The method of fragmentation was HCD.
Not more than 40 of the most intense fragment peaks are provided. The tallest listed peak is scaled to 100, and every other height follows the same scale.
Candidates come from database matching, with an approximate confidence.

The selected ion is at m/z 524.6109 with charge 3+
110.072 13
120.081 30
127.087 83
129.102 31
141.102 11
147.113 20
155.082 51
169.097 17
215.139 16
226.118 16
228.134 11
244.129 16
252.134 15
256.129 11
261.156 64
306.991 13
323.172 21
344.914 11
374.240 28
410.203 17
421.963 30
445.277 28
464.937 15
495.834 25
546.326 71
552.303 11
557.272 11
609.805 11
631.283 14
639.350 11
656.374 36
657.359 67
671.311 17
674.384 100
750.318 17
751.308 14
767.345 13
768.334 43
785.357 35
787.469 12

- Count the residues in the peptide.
  A total of 15 residues.

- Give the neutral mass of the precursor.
  Evaluating 3 × (m/z − 1.00728) gives 1570.811 Da.

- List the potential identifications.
  1. GPPASFNNIQTAINK: 98%

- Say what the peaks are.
  147.11 [y1 +K] | 261.16 [y2 +N] | 374.24 [y3 +I] | 445.28 [y4 +A] | 546.33 [y5 +T] | 674.38 [y6 +Q] | 787.47 [y7 +I] | 155.08 [b2 +GP] | 252.13 [b3 +P] | 323.17 [b4 +A] | 410.20 [b5 +S] | 557.27 [b6 +F] | 671.31 [b7 +N] | 785.36 [b8 +N] | 129.10 [y1-18] | 244.13 [y2-17] | 656.37 [y6-18] | 657.36 [y6-17] | 767.35 [b8-18] | 768.33 [b8-17] | 127.09 [a2] | 141.10 [int(PA-28)] | 169.10 [int(PA)] | 228.13 [int(NI)] | 256.13 [int(PAS)] | 631.28 [int(PASFNN)] | 120.08 [immonium F]